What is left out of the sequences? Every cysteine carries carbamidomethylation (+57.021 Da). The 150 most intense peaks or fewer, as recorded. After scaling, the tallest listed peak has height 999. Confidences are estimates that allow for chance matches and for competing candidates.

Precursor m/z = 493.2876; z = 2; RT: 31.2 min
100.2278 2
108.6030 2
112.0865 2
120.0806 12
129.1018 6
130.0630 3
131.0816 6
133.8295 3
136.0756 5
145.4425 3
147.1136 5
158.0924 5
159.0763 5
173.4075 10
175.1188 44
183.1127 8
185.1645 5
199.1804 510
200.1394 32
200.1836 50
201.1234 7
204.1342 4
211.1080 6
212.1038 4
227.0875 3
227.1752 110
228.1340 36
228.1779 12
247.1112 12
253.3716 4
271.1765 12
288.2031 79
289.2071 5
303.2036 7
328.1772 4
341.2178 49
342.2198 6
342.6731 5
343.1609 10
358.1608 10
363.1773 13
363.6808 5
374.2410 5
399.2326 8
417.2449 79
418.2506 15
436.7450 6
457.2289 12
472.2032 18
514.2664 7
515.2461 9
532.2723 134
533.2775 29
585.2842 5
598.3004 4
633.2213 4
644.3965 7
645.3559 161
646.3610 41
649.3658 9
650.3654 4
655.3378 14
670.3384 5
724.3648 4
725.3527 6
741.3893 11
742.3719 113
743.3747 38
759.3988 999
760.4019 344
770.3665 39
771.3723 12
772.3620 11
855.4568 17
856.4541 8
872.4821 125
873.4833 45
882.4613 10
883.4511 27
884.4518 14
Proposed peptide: LINLDEIR
How sure: firm
Could also be: none close
Formula: C43H76N12O14
Calculated mass: 984.5604 Da
Matched intensity: 90%
Bond coverage: 7 of 7
Protein: Undecaprenyl-phosphate mannosyltransferase (FEAC_23820, A0A0D8FRK5)
Protein positions: 175-182
Protein's organism: Ferrimicrobium acidiphilum
Precursor neutral mass: 984.561 Da
Peak labels: 112.0865 is imm R-NH3, 158.0924 is y1-NH3, 175.1188 is y1, 199.1804 is a2, 200.1394 is int IN-CO, 200.1836 is a2+i, 227.1752 is b2, 228.1340 is int IN, 228.1779 is b2+i, 271.1765 is y2-NH3, 288.2031 is y2, 289.2071 is y2+i, 341.2178 is b3, 342.2198 is b3+i, 343.1609 is int NLD, 358.1608 is int LDE, 399.2326 is y3-H2O, 417.2449 is y3, 418.2506 is y3+i, 436.7450 is y7^2, 472.2032 is int NLDE, 514.2664 is y4-H2O, 515.2461 is y4-NH3, 532.2723 is y4, 533.2775 is y4+i, 645.3559 is y5, 646.3610 is y5+i, 741.3893 is y6-H2O, 742.3719 is y6-NH3, 743.3747 is y6-NH3+i, 759.3988 is y6, 760.4019 is y6+i, 855.4568 is y7-NH3, 856.4541 is y7-NH3+i, 872.4821 is y7, 873.4833 is y7+i

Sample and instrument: Organism: Ferrimicrobium acidiphilum DSM 19497. Experimental condition: strain: DSM 19497; material: cells. Proteins were cut into peptides with trypsin. Fragment spectra were generated by HCD and measured on Orbitrap Fusion.